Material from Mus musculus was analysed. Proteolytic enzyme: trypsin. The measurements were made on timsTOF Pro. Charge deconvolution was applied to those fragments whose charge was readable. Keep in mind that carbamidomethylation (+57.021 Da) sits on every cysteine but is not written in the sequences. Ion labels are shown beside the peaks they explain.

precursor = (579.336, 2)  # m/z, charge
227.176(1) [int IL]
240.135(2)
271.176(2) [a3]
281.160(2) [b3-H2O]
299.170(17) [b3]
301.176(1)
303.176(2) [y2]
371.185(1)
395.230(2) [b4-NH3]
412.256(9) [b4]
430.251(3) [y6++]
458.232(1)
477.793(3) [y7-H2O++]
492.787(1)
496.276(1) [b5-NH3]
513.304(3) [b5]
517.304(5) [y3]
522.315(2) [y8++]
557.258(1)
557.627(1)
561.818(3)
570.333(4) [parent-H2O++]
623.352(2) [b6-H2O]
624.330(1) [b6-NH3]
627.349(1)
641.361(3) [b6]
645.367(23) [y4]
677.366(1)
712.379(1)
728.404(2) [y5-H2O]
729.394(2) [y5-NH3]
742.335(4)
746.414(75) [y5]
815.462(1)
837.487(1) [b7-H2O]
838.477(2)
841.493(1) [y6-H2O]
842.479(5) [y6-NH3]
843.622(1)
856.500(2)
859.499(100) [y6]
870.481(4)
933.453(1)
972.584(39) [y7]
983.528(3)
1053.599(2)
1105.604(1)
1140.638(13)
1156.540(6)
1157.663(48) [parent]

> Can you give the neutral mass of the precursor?
1156.657 Da, obtained as 2 × (m/z − 1.00728).

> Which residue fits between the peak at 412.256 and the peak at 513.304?
A gap of 101.048 fits threonine (T), residue mass 101.048.

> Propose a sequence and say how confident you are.
NAILTQK[hydroxyisobutyryl]QR, very likely, 90%

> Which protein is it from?
Dimethylaniline monooxygenase [N-oxide-forming] 2 (Fmo2, Q8K2I3), residues 486 to 494.